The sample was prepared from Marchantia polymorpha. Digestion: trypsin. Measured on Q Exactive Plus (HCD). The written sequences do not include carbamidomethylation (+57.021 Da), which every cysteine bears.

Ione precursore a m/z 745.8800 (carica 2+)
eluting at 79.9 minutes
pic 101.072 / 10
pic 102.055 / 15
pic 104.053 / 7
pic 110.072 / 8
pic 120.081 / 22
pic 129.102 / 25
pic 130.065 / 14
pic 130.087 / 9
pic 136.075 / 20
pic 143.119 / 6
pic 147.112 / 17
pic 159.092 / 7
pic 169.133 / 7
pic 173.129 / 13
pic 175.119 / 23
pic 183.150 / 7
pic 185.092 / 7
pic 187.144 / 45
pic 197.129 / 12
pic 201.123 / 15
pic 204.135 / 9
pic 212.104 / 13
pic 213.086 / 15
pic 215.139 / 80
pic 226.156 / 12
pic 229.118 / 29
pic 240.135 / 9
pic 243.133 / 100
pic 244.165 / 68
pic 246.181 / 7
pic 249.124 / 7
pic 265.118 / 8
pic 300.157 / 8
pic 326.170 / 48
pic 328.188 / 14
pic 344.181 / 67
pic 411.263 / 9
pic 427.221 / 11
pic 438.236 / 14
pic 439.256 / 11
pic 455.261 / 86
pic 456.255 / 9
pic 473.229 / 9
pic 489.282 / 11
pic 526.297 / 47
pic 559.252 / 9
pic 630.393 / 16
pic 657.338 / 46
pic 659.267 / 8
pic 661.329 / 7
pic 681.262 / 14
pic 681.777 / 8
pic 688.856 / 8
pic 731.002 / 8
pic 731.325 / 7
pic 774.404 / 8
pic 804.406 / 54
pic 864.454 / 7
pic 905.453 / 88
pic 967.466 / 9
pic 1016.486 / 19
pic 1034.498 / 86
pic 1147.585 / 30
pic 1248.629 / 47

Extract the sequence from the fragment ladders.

Neutral precursor mass: 1489.745 Da, from m/z 745.8800 at charge 2+.

y ladder (C-terminus first), start = water + proton (19.018):
y1 147.112: +128.094 = K
y2 244.165: +97.053 = P
y4 455.261: +211.096 = a mass that would fit N + P
y5 526.297: +71.036 = A
y6 657.338: +131.041 = M
y7 804.406: +147.068 = F
y8 905.453: +101.047 = T
y9 1034.498: +129.045 = E
y10 1147.585: +113.087 = L/I
y11 1248.629: +101.044 = T
Last y ion to MH+: 242.12 = a mass that would fit E + L/I, or K + N

b series, N-terminal residue first, counted from a proton (1.007):
b2 243.133: +242.126 = a mass that would fit E + L/I, or K + N
b3 344.181: +101.048 = T

Result: <gap 242.126>TLETFMA<gap 211.096>PK, incomplete where a mass is shown. Leu and Ile weigh the same, so both are written L.

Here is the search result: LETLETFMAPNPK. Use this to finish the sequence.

- LE: calculated 242.127, observed 242.126
- PN: calculated 211.096, observed 211.096
Whole peptide: calculated 1489.749 Da, measured 1489.745.

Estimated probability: 0.99
Peak assignments:
- 102.055: immonium E
- 104.053: immonium M
- 120.081: immonium F
- 129.102: y1-H2O
- 130.087: y1-NH3
- 147.112: y1
- 212.104: int(PN)
- 215.139: a2
- 226.156: y2-H2O
- 243.133: b2
- 244.165: y2
- 249.124: int(TF)
- 326.170: b3-H2O
- 344.181: b3
- 438.236: y4-NH3
- 439.256: b4-H2O
- 455.261: y4
- 526.297: y5
- 657.338: y6
- 804.406: y7
- 905.453: y8
- 1016.486: y9-H2O
- 1034.498: y9
- 1147.585: y10
- 1248.629: y11